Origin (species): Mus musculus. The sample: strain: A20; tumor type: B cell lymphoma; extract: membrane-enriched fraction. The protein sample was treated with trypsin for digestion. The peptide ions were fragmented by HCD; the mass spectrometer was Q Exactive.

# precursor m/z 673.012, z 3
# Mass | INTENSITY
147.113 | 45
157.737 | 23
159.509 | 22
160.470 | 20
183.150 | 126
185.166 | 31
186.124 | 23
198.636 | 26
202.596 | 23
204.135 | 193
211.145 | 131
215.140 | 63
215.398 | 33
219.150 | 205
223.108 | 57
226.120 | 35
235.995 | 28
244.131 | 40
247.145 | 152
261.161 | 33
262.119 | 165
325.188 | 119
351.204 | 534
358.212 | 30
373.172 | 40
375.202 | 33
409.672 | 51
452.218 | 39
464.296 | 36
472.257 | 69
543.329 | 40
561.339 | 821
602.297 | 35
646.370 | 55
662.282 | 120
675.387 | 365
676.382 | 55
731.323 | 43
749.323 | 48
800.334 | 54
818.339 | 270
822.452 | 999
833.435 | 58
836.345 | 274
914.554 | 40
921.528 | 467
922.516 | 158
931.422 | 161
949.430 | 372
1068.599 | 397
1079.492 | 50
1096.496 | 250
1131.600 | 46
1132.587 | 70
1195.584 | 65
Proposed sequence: DKETGMSSLFVFNPIFGK [0.99]
Formula: C93H141N21O27S
Explained intensity: 85%
Cleavages seen: 13 of 17
Fragment matches: 147.113 is y1; 183.150 is PI-CO internal; 186.124 is y2-H2O; 204.135 is y2; 211.145 is PI internal; 219.150 is FV-CO internal; 226.120 is b2-H2O; 244.131 is b2; 247.145 is FV internal; 261.161 is LF internal; 262.119 is FN internal; 325.188 is NPI internal; 351.204 is y3; 358.212 is PIF internal; 373.172 is b3; 409.672 is b8-H2O^2; 472.257 is FNPI internal; 561.339 is y5; 662.282 is b6; 675.387 is y6; 749.323 is b7; 818.339 is b8-H2O; 822.452 is y7; 836.345 is b8; 921.528 is y8; 931.422 is b9-H2O; 949.430 is b9; 1068.599 is y9; 1096.496 is b10; 1195.584 is b11